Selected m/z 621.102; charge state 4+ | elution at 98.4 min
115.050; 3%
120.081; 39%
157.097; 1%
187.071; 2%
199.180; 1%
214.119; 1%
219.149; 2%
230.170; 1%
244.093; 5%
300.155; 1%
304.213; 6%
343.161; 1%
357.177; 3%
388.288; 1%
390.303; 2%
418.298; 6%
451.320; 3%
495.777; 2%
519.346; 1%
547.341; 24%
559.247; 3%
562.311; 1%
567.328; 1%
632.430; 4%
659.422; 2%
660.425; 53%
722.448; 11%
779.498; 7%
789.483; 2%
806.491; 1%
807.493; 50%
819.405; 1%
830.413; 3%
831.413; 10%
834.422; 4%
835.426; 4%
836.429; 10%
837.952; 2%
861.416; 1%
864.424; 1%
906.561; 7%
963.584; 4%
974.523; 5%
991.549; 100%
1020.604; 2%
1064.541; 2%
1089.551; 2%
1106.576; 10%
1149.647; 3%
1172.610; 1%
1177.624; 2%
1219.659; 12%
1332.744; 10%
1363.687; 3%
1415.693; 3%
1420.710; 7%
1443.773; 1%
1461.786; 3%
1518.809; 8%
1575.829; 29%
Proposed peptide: [TMTpro]-IELFVGGELIDPGDDRK[TMTpro]
Certainty: 99%
PTMs: a TMTpro tag on the N-terminus and a TMTpro tag on K17; Chemical formula: C99[13C]14H183N23[15N]4O34; Share of listed intensity explained: 86%; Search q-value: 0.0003; Order not fixed by the main ion series: P12-D14
What each peak is: 115.050 GG internal | 120.081 F immonium | 157.097 VG internal | 187.071 GE internal | 214.119 VGG internal | 244.093 GGE internal | 300.155 GEL internal | 304.213 y2++ | 343.161 VGGE internal | 357.177 GGEL internal | 390.303 a1 | 418.298 b1 | 451.320 y1 | 519.346 a2 | 547.341 b2 | 632.430 a3 | 660.425 b3 | 722.448 y3 | 779.498 a4 | 789.483 b4-H2O | 807.493 b4 | 837.952 y13++ | 906.561 b5 | 963.584 b6 | 974.523 y6-NH3 | 991.549 y6 | 1020.604 b7 | 1089.551 y7-NH3 | 1106.576 y7 | 1149.647 b8 | 1219.659 y8 | 1332.744 y9 | 1443.773 y10-H2O | 1461.786 y10 | 1518.809 y11 | 1575.829 y12

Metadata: The origin of the sample is Rattus norvegicus. Protein digestion was performed with trypsin. The mass spectrometer used for acquisition was Q Exactive HF.